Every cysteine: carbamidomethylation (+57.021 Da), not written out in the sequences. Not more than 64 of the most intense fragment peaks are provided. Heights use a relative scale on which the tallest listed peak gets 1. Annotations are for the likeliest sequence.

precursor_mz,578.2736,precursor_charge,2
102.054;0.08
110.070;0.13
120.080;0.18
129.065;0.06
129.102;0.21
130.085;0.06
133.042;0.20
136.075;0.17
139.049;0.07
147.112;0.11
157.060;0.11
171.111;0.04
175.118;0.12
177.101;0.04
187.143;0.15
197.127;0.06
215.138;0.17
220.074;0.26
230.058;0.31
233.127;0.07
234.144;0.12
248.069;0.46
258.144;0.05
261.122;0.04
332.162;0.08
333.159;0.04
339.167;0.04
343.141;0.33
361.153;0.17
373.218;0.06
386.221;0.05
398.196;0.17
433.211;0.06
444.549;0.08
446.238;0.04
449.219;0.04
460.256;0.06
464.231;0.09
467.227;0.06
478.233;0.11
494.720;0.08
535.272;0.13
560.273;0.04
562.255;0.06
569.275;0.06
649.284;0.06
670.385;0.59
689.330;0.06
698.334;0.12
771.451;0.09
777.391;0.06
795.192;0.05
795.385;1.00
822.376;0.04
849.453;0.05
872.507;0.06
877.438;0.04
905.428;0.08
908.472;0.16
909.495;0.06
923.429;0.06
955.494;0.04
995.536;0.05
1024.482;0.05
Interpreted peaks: 147.112 -> y1; 234.144 -> y2; 464.231 -> y4; 535.272 -> y5; 698.334 -> y6; 795.385 -> y7; 398.196 -> y7²⁺; 908.472 -> y8; 248.069 -> b2; 361.153 -> b3; 129.102 -> y1-H2O; 130.085 -> y1-NH3; 230.058 -> b2-H2O; 343.141 -> b3-H2O; 133.042 -> a1; 220.074 -> a2; 333.159 -> a3; 233.127 -> int PY-CO; 261.122 -> int PY; 332.162 -> int PYA; 649.284 -> int PYATES; 102.054 -> imm E; 136.075 -> imm Y
Match: CSLPYATESK
Assignment confidence: 0.99
Other possibilities: n/a
Elemental formula: C49H78N12O18S
Calculated mass: 1154.5278 Da
Precursor error: +4.2 ppm
Explained intensity: 57%
Bonds covered: 7 of 9
Measured neutral mass: 1154.533 Da
Residues the ladder does not order: C1-S2, T7-E8

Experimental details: organism=Homo sapiens. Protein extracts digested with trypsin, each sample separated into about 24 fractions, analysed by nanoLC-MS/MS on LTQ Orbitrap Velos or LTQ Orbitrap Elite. Spectra were acquired by HCD fragmentation.